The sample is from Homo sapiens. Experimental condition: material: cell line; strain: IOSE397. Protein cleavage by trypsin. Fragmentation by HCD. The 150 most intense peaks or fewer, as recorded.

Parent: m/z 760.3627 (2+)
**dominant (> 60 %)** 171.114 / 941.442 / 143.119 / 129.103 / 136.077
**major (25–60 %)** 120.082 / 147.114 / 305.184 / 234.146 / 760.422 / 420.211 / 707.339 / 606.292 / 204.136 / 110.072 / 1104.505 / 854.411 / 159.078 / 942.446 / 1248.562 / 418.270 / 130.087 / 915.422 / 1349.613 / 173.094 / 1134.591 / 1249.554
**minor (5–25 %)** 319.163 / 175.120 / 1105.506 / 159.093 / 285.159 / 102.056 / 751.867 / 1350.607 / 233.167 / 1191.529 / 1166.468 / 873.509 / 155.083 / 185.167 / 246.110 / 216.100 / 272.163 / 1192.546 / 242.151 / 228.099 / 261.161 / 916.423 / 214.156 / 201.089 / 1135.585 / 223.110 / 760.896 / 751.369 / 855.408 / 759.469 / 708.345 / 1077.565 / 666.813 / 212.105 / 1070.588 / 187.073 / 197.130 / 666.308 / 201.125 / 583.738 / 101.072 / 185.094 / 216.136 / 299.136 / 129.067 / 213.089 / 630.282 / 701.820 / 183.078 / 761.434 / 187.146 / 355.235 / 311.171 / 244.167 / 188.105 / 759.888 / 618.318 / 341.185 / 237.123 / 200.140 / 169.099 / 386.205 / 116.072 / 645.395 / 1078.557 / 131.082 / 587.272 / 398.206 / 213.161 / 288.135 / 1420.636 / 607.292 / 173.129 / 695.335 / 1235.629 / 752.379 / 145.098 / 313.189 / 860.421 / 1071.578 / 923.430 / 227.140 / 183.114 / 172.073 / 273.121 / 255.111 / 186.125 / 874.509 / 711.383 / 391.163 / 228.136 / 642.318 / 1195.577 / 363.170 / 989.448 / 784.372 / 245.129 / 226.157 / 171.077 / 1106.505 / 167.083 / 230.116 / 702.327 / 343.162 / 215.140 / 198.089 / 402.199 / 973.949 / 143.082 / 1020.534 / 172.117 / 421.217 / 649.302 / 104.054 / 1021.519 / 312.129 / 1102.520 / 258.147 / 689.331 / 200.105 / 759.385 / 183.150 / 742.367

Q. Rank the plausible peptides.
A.
  VATGSYSFTWTDGK (99%)

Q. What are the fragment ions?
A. 120.082: imm(F), 129.103: y1-H2O+, 130.087: y1-NH3+, 131.082: internal TG-CO, 136.077: imm(Y), 143.119: a2+, 145.098: internal AT-CO, 147.114: y1+, 155.083: internal AT-H2O, 159.078: internal TG, 159.093: imm(W), 171.114: b2+, 172.117: b2+ isotope, 173.094: internal AT, 186.125: y2-H2O+, 204.136: y2+, 212.105: internal ATG-H2O, 228.099: internal TGS-H2O, 230.116: internal ATG, 244.167: a3+, 246.110: internal TGS, 272.163: b3+, 288.135: internal TW, 311.171: b4-H2O+, 319.163: y3+, 398.206: b5-H2O+, 402.199: y4-H2O+, 420.211: y4+, 421.217: y4+ isotope, 587.272: y10-H2O++, 606.292: y5+, 607.292: y5+ isotope, 666.308: b7+, 689.331: y6-H2O+, 701.820: y13-H2O++, 702.327: y13-H2O++ isotope, 707.339: y6+, 708.345: y6+ isotope, 854.411: y7+, 855.408: y7+ isotope, 923.430: y8-H2O+, 941.442: y8+, 942.446: y8+ isotope, 1104.505: y9+, 1105.506: y9+ isotope, 1106.505: y9+ 2nd isotope, 1191.529: y10+, 1248.562: y11+, 1249.554: y11+ isotope, 1349.613: y12+, 1350.607: y12+ isotope, 1420.636: y13+

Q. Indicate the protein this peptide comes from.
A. Protein FAM83D (FAM83D, Q9H4H8), residues 253 to 266.

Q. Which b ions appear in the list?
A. b2, b3 and b7.

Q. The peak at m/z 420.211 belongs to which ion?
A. m/z: 420.211 | Ion: y4+ | Description: the last 4 residues (TDGK), charge 1+

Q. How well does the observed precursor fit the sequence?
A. m/z (calc) = 760.3568; error = +7.7 ppm.